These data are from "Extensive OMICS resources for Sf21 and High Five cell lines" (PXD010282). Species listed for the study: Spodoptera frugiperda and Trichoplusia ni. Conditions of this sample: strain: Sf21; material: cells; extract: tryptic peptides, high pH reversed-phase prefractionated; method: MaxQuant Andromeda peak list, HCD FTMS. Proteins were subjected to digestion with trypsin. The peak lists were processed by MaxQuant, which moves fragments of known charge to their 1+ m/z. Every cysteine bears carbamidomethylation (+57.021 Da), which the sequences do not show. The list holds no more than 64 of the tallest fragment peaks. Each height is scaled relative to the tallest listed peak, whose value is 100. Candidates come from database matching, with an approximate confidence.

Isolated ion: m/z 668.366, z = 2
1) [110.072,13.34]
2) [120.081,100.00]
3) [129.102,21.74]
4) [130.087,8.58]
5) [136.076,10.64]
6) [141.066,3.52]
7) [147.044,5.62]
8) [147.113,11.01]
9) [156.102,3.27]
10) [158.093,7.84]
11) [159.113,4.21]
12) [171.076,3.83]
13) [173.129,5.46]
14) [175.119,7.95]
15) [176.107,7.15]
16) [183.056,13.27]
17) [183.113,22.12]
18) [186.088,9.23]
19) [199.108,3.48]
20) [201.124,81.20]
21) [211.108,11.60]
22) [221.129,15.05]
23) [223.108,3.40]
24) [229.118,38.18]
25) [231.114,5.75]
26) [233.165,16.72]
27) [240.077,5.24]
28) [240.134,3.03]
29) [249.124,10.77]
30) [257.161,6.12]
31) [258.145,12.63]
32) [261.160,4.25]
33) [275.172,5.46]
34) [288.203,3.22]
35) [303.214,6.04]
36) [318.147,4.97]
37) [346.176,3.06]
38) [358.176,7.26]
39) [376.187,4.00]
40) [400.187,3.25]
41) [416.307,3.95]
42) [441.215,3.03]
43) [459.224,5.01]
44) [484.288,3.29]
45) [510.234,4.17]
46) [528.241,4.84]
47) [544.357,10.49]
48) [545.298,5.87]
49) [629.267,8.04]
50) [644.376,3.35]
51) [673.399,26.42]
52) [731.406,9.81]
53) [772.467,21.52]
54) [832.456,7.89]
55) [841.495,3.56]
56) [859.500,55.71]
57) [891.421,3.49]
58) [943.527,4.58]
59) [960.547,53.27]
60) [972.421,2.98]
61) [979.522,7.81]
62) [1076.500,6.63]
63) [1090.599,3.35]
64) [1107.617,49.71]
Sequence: EVFTSVEQLRK - secure, 99%
PTMs: none; Chemical formula: C59H98N16O19; Backbone bonds with an ion: 8 of 10; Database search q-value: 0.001; Protein's organism: Spodoptera frugiperda; Neutral mass: 1334.717 Da; Stretches of unproven order: E1-V2, Q8-L9
Assigned peaks:
120.081: imm F
129.102: y1-H2O
130.087: y1-NH3
147.113: y1
201.124: a2
211.108: b2-H2O
221.129: internal FT-CO
229.118: b2
231.114: internal FT-H2O
249.124: internal FT
303.214: y2
358.176: b3-H2O
376.187: b3
459.224: b4-H2O
544.357: y4
673.399: y5
772.467: y6
841.495: y7-H2O
859.500: y7
943.527: y8-NH3
960.547: y8
1090.599: y9-NH3
1107.617: y9